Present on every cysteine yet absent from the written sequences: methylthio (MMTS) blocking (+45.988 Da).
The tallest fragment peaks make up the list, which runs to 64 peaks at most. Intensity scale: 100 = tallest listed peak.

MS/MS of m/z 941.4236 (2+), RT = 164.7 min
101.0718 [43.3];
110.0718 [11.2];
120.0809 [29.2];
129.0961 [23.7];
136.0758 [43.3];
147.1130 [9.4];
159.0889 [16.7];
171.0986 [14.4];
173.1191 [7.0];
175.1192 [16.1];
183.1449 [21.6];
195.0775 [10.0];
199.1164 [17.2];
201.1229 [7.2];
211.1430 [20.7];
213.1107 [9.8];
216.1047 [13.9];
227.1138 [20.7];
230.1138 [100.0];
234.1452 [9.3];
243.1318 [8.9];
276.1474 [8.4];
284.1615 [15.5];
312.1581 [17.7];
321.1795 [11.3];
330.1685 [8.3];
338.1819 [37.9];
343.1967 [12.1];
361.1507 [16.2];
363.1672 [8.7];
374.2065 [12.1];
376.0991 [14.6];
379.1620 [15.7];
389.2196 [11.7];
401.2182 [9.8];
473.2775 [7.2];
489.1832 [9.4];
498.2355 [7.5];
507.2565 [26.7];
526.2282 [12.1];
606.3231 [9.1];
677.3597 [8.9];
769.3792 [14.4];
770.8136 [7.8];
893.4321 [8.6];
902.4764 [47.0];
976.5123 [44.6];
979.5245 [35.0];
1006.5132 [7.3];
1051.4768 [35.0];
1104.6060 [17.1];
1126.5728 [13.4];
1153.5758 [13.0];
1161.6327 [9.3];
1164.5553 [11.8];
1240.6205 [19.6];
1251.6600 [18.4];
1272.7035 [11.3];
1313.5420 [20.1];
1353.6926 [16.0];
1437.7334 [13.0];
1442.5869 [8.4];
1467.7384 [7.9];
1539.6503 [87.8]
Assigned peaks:
175.12 y1 +R
902.48 y8
1051.48 y9 +C
1164.56 y10 +L
1313.54 y11 +C
1442.59 y12 +E
1539.65 y13 +P
230.11 b2 +TQ
343.20 b3 +L
312.16 EVT-H2O internal
330.17 EVT internal
376.10 PEC internal
489.18 LPEC internal
101.07 immonium Q
Plausible peptides:
- TQLPECLCPLEVTGMR (confidence 99%)
Monoisotopic mass: 1880.8327 Da
Precursor error: -0.0 ppm
Intensity explained: 36%
Taxon: Gallus gallus
Observed mass: 1880.833 Da
Looks chimeric with: YSQFINFPIYVWSSK/2 at m/z 939.97, with y1 147.11, y2 234.15, y3 321.18, b3 379.16, y4 507.26, b4 526.23, y5 606.32, y8 979.52

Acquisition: Taxon: Gallus gallus. Conditions of this sample: strain: specific-pathogen-free White Leghorn; material: spleen; time: 4 days post-infection. Digestion of the proteins employed trypsin. What were the spectra measured on? Q Exactive.